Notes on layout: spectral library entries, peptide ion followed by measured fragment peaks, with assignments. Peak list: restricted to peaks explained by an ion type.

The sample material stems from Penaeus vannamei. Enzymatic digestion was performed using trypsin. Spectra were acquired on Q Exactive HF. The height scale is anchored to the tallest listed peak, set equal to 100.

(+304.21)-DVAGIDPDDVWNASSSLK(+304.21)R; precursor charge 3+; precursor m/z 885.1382
picco 159.092: 100.0 = imm(W)
picco 175.120: 21.1 = y(1)
picco 328.113: 18.9 = int DPD
picco 357.177: 30.7 = int AGID
picco 420.237: 66.2 = b(1)
picco 443.141: 11.7 = int DPDD
picco 519.306: 25.1 = b(2)
picco 562.349: 21.4 = a(3)
picco 590.342: 34.2 = b(3)
picco 647.366: 17.2 = b(4)
picco 726.421: 16.9 = y(10)^2
picco 760.452: 18.7 = b(5)
picco 875.478: 53.0 = b(6)
picco 889.969: 41.6 = y(13)^2
picco 981.607: 12.2 = y(6)
picco 1052.646: 11.3 = y(7)
picco 1202.583: 13.5 = b(9)
How sure: almost certain

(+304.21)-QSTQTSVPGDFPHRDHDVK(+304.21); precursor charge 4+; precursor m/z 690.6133
picco 101.071: 11.3 = imm(Q)
picco 110.072: 25.9 = imm(H)
picco 270.108: 15.6 = int PGD
picco 305.209: 28.7 = whole tag
picco 433.267: 35.7 = b(1)
picco 451.314: 34.1 = y(1)
picco 520.304: 15.1 = b(2)
picco 550.383: 24.0 = y(2)
picco 575.297: 46.8 = y(12)^3
picco 603.332: 10.9 = b(3)-H2O
picco 621.350: 14.3 = b(3)
picco 654.357: 25.4 = y(8)^2
picco 727.894: 29.5 = y(9)^2
picco 749.409: 18.3 = b(4)
picco 862.445: 100.0 = y(12)^2
picco 919.477: 36.3 = b(6)-H2O
picco 937.483: 23.4 = b(6)
picco 1018.542: 12.3 = b(7)-H2O
How sure: almost certain

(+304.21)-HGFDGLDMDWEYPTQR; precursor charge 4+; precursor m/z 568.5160
picco 102.055: 10.9 = imm(E)
picco 104.053: 9.2 = imm(M)
picco 110.072: 5.7 = imm(H)
picco 136.076: 56.4 = imm(Y)
picco 159.092: 100.0 = imm(W)
picco 175.119: 13.4 = y(1)
picco 219.080: 4.2 = int DM-CO
picco 247.076: 4.1 = int DM
picco 250.147: 4.8 = b(2)^2
picco 251.142: 17.7 = y(4)^2
picco 286.146: 4.8 = y(2)-NH3
picco 381.195: 9.6 = b(4)^2
picco 404.225: 12.5 = y(3)
picco 409.705: 19.9 = b(5)^2
picco 414.271: 3.6 = a(1)
picco 442.266: 16.6 = b(1)
picco 466.246: 6.6 = b(6)^2
picco 484.253: 7.7 = y(4)-NH3
picco 499.287: 3.7 = b(2)
picco 501.278: 66.4 = y(4)
picco 514.756: 6.7 = b(7)-H2O^2
picco 523.761: 49.4 = b(7)^2
picco 646.351: 3.9 = b(3)
picco 646.795: 30.4 = b(9)^2
picco 664.342: 38.1 = y(5)
picco 761.383: 6.1 = b(4)
picco 793.385: 14.6 = y(6)
picco 818.411: 5.5 = b(5)
picco 931.487: 4.5 = b(6)
picco 1046.516: 7.1 = b(7)
picco 1292.582: 9.9 = b(9)
How sure: almost certain

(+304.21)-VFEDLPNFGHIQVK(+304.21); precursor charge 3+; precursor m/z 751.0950
picco 110.071: 100.0 = imm(H)
picco 167.093: 14.1 = int GH-CO
picco 195.088: 9.7 = int GH
picco 212.103: 20.0 = int PN
picco 223.156: 10.3 = int HI-CO
picco 229.118: 7.8 = int DL
picco 251.150: 7.6 = int HI
picco 305.209: 30.4 = whole tag
picco 376.288: 8.2 = a(1)
picco 392.144: 11.1 = int FED
picco 404.278: 56.8 = b(1)
picco 451.315: 74.9 = y(1)
picco 464.797: 13.2 = y(5)^2
picco 550.385: 26.1 = y(2)
picco 551.344: 10.1 = b(2)
picco 660.430: 9.4 = y(3)-H2O
picco 661.419: 24.5 = y(3)-NH3
picco 672.393: 19.9 = y(9)^2
picco 678.442: 30.4 = y(3)
picco 680.386: 8.6 = b(3)
picco 728.927: 7.9 = y(10)^2
picco 730.877: 13.6 = b(10)^2
picco 731.376: 13.6 = b(10)^2 13C
picco 791.527: 25.8 = y(4)
picco 795.416: 58.8 = b(4)
picco 880.503: 8.2 = a(5)
picco 908.501: 41.2 = b(5)
picco 985.612: 10.5 = y(6)
picco 1119.593: 10.8 = b(7)
picco 1323.687: 21.3 = b(9)
How sure: almost certain